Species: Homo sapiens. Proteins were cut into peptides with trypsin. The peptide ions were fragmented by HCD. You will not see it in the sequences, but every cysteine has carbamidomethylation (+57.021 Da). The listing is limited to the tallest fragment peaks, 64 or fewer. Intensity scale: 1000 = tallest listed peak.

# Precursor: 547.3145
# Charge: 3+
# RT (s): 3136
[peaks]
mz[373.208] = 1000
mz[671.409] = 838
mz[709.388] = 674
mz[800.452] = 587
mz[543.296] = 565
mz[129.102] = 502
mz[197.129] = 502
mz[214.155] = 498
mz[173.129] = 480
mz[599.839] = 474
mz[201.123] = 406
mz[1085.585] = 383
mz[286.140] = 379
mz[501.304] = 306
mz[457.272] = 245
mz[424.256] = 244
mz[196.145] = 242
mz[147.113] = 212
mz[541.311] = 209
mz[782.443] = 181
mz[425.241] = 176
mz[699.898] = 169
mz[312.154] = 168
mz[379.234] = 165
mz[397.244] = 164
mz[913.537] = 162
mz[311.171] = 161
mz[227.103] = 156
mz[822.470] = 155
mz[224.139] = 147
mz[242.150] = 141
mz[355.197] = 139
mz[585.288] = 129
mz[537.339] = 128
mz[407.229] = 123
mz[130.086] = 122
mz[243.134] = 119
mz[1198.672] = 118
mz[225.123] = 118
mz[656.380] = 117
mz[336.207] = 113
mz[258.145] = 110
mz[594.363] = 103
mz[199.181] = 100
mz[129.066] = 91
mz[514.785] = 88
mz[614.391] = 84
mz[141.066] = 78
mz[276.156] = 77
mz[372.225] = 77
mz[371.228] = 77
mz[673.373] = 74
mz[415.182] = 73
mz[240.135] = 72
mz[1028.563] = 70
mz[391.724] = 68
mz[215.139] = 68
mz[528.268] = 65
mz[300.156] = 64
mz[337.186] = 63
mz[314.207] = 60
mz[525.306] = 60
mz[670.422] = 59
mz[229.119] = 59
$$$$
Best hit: QLSLLGDLEGLKPQ[+0.9840]K 99%
Calculated mass: 1638.9192 Da
Mass error: +1.5 ppm
Share of listed intensity explained: 85%
Backbone bonds with an ion: 13 of 14
Protein match: Carboxypeptidase A5 (CPA5, Q8WXQ8)
Protein positions: 52-66
Taxon: Homo sapiens
Order taken from the database: Q1-L2
Labelled peaks:
m/z 129.10: y1-H2O
m/z 130.09: y1-NH3
m/z 147.11: y1
m/z 173.13: int(LS-CO)
m/z 201.12: int(LS)
m/z 214.16: a2
m/z 215.14: int(LE-CO)
m/z 224.14: b2-H2O
m/z 225.12: b2-NH3
m/z 227.10: int(PQ[+0.9840])
m/z 229.12: int(DL)
m/z 242.15: b2
m/z 243.13: int(LE)
m/z 258.15: y2-H2O
m/z 276.16: y2
m/z 286.14: int(LGD)
m/z 300.16: int(LEG)
m/z 311.17: b3-H2O
m/z 312.15: b3-NH3
m/z 314.21: int(LSL)
m/z 336.21: y6(2+)
m/z 355.20: y3-H2O
m/z 371.23: int(SLLG)
m/z 373.21: y3
m/z 391.72: y7-H2O(2+)
m/z 415.18: int(GDLE)
m/z 424.26: b4-H2O
m/z 425.24: b4-NH3
m/z 457.27: y8(2+)
m/z 501.30: y4
m/z 514.79: y9(2+)
m/z 537.34: b5-H2O
m/z 541.31: precursor-H2O(3+)
m/z 543.30: y10(2+)
m/z 594.36: b6-H2O
m/z 599.84: y11(2+)
m/z 614.39: y5
m/z 656.38: y12(2+)
m/z 671.41: y6
m/z 699.90: y13(2+)
m/z 709.39: b7-H2O
m/z 782.44: y7-H2O
m/z 800.45: y7
m/z 822.47: b8-H2O
m/z 913.54: y8
m/z 1028.56: y9
m/z 1085.59: y10
m/z 1198.67: y11